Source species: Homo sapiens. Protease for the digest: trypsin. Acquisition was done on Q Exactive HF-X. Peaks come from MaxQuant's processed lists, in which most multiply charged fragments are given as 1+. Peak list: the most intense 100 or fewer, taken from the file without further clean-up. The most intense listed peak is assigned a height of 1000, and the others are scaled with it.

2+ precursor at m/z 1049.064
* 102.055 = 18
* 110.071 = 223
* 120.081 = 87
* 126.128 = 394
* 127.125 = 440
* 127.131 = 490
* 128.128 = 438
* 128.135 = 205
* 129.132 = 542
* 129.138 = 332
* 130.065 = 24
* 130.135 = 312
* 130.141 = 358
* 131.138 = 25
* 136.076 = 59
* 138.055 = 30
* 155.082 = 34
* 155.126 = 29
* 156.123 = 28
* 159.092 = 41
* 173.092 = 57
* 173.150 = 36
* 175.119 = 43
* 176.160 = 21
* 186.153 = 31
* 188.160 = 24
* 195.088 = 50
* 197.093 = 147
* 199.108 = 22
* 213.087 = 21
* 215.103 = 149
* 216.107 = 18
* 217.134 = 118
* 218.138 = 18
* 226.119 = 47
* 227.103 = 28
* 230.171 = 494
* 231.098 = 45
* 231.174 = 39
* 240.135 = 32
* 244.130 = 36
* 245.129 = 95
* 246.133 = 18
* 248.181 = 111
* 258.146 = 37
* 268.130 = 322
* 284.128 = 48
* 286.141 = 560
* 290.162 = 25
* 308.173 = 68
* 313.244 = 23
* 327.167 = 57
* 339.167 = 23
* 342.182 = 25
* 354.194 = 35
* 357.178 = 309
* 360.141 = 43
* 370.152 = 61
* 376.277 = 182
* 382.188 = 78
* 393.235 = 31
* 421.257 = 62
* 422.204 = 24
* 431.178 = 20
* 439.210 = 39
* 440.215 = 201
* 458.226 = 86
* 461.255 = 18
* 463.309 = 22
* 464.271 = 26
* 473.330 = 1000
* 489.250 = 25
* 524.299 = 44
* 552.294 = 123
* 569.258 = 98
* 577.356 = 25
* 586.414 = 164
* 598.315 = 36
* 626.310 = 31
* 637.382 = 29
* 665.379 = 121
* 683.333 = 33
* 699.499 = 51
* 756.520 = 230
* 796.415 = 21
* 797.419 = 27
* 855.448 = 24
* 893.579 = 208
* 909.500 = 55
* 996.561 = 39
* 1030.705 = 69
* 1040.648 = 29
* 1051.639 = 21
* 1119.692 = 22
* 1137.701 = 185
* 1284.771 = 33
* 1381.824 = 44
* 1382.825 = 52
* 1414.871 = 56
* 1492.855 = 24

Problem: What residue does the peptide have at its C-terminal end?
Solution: Lysine (K).

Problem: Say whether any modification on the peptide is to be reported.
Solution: Yes. Mods: acetylation on the N-terminus and a TMT 6/10/11-plex tag on K17.

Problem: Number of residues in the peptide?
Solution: 17 residues long.

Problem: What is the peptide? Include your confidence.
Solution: [Acetyl]-ATAATEEPFPFHGLLPK[TMT6plex], 99%

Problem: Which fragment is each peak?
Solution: imm. E = 102.055 | imm. H = 110.071 | imm. F = 120.081 | reporter ion = 126.128 | reporter ion = 127.125 | reporter ion = 127.131 | reporter ion = 128.128 | reporter ion = 128.135 | reporter ion = 129.132 | reporter ion = 129.138 | reporter ion = 130.135 | reporter ion = 130.141 | reporter ion = 131.138 | int(TA-H2O) = 155.082 | int(TA) = 173.092 | int(HG) = 195.088 | b2-H2O = 197.093 | int(EP-CO) = 199.108 | int(TE-H2O) = 213.087 | b2 = 215.103 | b2+i = 216.107 | int(PF-CO) = 217.134 | int(PF-CO)+i = 218.138 | int(TAA-H2O) = 226.119 | int(EP) = 227.103 | tag ion = 230.171 | int(TE) = 231.098 | tag ion+i = 231.174 | int(TAA) = 244.130 | int(PF) = 245.129 | int(PF)+i = 246.133 | a3 = 258.146 | b3-H2O = 268.130 | b3 = 286.141 | int(HGL) = 308.173 | b4-H2O = 339.167 | int(PFP) = 342.182 | b4 = 357.178 | int(TEE) = 360.141 | y1 = 376.277 | int(PFH) = 382.188 | int(HGLL) = 421.257 | int(ATEE) = 431.178 | int(PFHG) = 439.210 | b5-H2O = 440.215 | b5 = 458.226 | y2 = 473.330 | int(PFPF) = 489.250 | int(PFHGL) = 552.294 | b6-H2O = 569.258 | y3 = 586.414 | int(PFPFH) = 626.310 | int(PFHGLL) = 665.379 | int(PFPFHG) = 683.333 | y4 = 699.499 | y5 = 756.520 | y6 = 893.579 | y7 = 1040.648 | y8 = 1137.701 | y9 = 1284.771 | y10 = 1381.824 | y10+i = 1382.825 | y11-H2O = 1492.855